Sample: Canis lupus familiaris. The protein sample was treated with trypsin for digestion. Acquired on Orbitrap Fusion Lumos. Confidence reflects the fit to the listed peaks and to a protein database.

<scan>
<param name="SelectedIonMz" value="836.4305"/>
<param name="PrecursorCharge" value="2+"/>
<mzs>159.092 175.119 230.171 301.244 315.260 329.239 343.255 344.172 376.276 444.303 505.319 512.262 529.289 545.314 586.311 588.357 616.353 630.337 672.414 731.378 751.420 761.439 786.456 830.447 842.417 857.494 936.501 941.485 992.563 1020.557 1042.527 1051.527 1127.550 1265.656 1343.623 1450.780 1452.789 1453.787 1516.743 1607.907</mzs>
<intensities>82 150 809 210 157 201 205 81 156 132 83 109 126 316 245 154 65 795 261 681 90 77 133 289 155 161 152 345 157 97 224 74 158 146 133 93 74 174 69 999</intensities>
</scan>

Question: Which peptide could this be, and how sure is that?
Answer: [TMT6plex]-VTDADVPDTPAWR
How sure: firm

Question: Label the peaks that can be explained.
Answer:
230.17 → intact tag
630.34 → y5
731.38 → b5
941.49 → y8
545.31 → b3
830.45 → b6
1042.53 → b8
301.24 → a1
329.24 → b1
1127.55 → y10
842.42 → y7
588.36 → a4
175.12 → y1
1343.62 → y12
529.29 → y4
512.26 → y4-NH3
159.09 → Imm-W
344.17 → y2-NH3
616.35 → b4